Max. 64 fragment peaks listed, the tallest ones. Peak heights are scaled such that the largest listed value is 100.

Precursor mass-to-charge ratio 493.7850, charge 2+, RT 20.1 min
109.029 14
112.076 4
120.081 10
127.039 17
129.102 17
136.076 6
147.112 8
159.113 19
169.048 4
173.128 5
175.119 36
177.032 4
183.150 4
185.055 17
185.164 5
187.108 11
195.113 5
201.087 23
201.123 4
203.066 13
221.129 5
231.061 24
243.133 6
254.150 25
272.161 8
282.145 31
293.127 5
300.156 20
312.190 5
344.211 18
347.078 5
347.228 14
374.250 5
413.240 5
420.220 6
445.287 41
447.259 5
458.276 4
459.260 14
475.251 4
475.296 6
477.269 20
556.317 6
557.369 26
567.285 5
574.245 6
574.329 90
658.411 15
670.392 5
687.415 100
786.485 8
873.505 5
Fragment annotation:
mz,ion
175.119,y1
374.250,y3
445.287,y4
574.329,y5
687.415,y6
344.211,y6(2+)
786.485,y7
201.087,b2
300.156,b3
413.240,b4
556.317,y5-H2O
670.392,y6-NH3
282.145,b3-H2O
272.161,a3
159.113,int(SV-CO)
187.108,int(SV)
243.133,int(IE)
Proposed sequence: [Acetyl]-ASVIEAAKR
ID confidence: secure
Modifications: acetylation on the N-terminus; Calculated mass: 985.5556 Da; Error: -0.2 ppm; Share of listed intensity explained: 56%; Backbone bonds with an ion: 6 of 8; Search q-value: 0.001; Precursor neutral mass: 985.555 Da

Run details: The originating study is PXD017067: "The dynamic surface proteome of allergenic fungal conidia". The proteins underwent trypsin digestion. Measurements were performed with Q Exactive as the instrument.